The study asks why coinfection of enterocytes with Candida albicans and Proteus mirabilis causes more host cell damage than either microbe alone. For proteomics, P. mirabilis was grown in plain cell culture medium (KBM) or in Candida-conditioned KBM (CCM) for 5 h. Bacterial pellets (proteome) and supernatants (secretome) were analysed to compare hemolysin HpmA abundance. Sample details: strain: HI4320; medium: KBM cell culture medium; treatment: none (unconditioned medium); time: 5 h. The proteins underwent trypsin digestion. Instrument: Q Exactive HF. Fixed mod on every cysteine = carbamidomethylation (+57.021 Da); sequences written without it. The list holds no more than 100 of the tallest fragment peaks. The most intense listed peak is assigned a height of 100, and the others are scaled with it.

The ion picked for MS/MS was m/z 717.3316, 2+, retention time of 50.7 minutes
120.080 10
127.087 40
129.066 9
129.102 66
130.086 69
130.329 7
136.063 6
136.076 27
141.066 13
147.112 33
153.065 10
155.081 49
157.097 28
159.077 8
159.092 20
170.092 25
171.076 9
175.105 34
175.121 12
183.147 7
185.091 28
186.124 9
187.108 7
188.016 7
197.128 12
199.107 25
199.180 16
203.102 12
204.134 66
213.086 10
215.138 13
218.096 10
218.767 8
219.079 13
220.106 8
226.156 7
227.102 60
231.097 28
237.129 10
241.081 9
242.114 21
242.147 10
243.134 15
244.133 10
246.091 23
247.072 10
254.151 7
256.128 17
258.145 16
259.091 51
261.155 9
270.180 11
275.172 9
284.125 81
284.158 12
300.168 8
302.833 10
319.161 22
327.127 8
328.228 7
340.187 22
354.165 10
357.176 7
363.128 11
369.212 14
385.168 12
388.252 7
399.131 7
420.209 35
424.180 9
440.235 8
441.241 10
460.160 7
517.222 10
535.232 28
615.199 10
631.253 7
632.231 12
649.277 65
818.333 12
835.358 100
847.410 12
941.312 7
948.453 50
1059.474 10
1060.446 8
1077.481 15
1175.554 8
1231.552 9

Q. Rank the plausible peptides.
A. TTGPEIWNDTDGK (near certain)

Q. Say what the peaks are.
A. 129.10 = y1-H2O | 130.09 = y1-NH3 | 147.11 = y1 | 159.09 = imm(W) | 175.11 = a2 | 185.09 = b2-H2O | 186.12 = y2-H2O | 187.11 = y2-NH3 | 203.10 = b2 | 204.13 = y2 | 242.11 = b3-H2O | 256.13 = TGP internal | 284.13 = GPE internal | 319.16 = y3 | 340.19 = PEI internal | 357.18 = b4 | 385.17 = TGPE internal | 420.21 = y4 | 517.22 = y5-H2O | 535.23 = y5 | 649.28 = y6 | 818.33 = y7-NH3 | 835.36 = y7 | 948.45 = y8 | 1059.47 = y9-H2O | 1060.45 = y9-NH3 | 1077.48 = y9 | 1231.55 = y11